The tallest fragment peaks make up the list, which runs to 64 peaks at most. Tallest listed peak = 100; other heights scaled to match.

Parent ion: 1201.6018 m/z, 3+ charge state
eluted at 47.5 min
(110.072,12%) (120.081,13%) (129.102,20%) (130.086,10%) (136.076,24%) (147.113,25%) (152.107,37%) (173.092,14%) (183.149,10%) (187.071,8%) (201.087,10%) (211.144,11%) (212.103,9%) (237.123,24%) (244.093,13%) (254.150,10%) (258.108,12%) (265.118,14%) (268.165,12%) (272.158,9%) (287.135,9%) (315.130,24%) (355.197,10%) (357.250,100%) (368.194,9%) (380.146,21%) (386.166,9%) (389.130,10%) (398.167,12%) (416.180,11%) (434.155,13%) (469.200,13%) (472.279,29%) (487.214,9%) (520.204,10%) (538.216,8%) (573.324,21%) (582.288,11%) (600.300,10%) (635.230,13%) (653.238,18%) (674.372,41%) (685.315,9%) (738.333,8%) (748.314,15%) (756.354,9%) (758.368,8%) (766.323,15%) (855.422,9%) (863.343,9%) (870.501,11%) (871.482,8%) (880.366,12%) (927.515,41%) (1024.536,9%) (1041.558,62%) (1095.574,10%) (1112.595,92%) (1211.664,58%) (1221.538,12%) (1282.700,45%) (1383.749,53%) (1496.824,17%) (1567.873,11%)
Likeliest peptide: TYDSADLNGGNLQTGLTAGGEALTAVANGK[Crotonyl]TTDPLK
Assignment confidence: 99%
Chemical formula: C153H248N42O58; Error: +2.4 ppm; Matched intensity: 83%; Cleavages seen: 21 of 35; Protein's organism: Escherichia coli; Order not shown by the fragments: T1-Y2, S4-A5, G9-L12, Q13-E21, P34-L35
Explained peaks:
(110.072,12%)[?] (120.081,13%)[?] (129.102,20%)[y1-H2O] (130.086,10%)[y1-NH3] (136.076,24%)[imm Y] (147.113,25%)[y1] (152.107,37%)[?] (173.092,14%)[internal TA] (183.149,10%)[internal PL-CO] (187.071,8%)[internal AD] (201.087,10%)[internal EA] (211.144,11%)[internal PL] (212.103,9%)[?] (237.123,24%)[a2] (244.093,13%)[internal GGE] (254.150,10%)[internal GK[Crotonyl]] (258.108,12%)[internal GEA] (265.118,14%)[b2] (268.165,12%)[?] (272.158,9%)[internal TGL] (287.135,9%)[internal QTG] (315.130,24%)[internal AGGE] (355.197,10%)[internal GK[Crotonyl]T] (357.250,100%)[y3] (368.194,9%)[internal NGK[Crotonyl]] (380.146,21%)[b3] (386.166,9%)[?] (389.130,10%)[internal DSAD] (398.167,12%)[?] (416.180,11%)[?] (434.155,13%)[?] (469.200,13%)[?] (472.279,29%)[y4] (487.214,9%)[?] (520.204,10%)[b5-H2O] (538.216,8%)[b5] (573.324,21%)[y5] (582.288,11%)[?] (600.300,10%)[?] (635.230,13%)[b6-H2O] (653.238,18%)[b6] (674.372,41%)[y6] (685.315,9%)[?] (738.333,8%)[a7] (748.314,15%)[b7-H2O] (756.354,9%)[?] (758.368,8%)[?] (766.323,15%)[b7] (855.422,9%)[?] (863.343,9%)[b8-NH3] (870.501,11%)[y7] (871.482,8%)[?] (880.366,12%)[b8] (927.515,41%)[y8] (1024.536,9%)[y9-NH3] (1041.558,62%)[y9] (1095.574,10%)[y10-NH3] (1112.595,92%)[y10] (1211.664,58%)[y11] (1221.538,12%)[b12] (1282.700,45%)[y12] (1383.749,53%)[y13] (1496.824,17%)[y14] (1567.873,11%)[y15]

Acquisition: The specimen is from Escherichia coli. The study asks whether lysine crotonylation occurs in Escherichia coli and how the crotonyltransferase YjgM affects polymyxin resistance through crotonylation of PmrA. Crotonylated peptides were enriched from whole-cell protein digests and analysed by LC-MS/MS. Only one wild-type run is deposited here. The sample: material: whole-cell protein; genotype: wild type; extract: crotonyl-lysine peptide enrichment. Digestion enzyme: trypsin. Instrument: Q Exactive, HCD.